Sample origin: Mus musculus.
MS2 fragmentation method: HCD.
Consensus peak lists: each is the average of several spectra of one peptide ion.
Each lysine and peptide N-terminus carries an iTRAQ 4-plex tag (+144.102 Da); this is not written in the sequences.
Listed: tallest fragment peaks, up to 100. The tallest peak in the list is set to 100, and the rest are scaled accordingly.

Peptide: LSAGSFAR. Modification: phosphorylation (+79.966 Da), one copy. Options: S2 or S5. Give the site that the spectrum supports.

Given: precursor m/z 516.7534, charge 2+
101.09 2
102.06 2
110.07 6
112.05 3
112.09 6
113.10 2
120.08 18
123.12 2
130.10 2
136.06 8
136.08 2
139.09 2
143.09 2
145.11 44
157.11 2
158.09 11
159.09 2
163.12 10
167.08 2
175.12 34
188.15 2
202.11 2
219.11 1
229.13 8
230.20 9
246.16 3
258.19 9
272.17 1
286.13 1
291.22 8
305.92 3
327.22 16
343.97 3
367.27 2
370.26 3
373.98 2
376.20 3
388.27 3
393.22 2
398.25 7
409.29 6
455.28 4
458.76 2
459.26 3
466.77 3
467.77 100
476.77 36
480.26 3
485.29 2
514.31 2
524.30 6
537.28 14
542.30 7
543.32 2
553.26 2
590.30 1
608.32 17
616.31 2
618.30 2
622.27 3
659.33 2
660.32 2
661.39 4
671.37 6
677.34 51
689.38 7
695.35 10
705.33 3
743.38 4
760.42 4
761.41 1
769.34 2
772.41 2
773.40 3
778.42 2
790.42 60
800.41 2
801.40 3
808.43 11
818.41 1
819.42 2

Site = S2; peptide = LS[Phospho]AGSFAR. It is S2, and not S5, that fits y4 at 480.26, y5 at 537.28 and y6 at 608.32.

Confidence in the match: secure, 99%
Interpreted peaks: y1 = 175.12, y2 = 246.16, y3 = 393.22, y4 = 480.26, y5 = 537.28, y6 = 608.32, b1 = 258.19, b4 = 553.26, y1-H2O = 157.11, y1-NH3 = 158.09, y2-NH3 = 229.13, y3-NH3 = 376.20, y6-H2O = 590.30, y7-H3PO4 = 677.34, b2-H3PO4 = 327.22, b3-H3PO4 = 398.25, b4-H3PO4 = 455.28, b5-H3PO4 = 542.30, b5-H2O = 622.27, b6-H3PO4 = 689.38, b6-H2O = 769.34, b7-H3PO4 = 760.42, a1 = 230.20, precursor-H3PO4²⁺ = 467.77, internal-FA = 219.11, imm R-NH3 = 112.09, imm F = 120.08, intact tag = 145.11, b5-H3PO4 M+1 = 543.32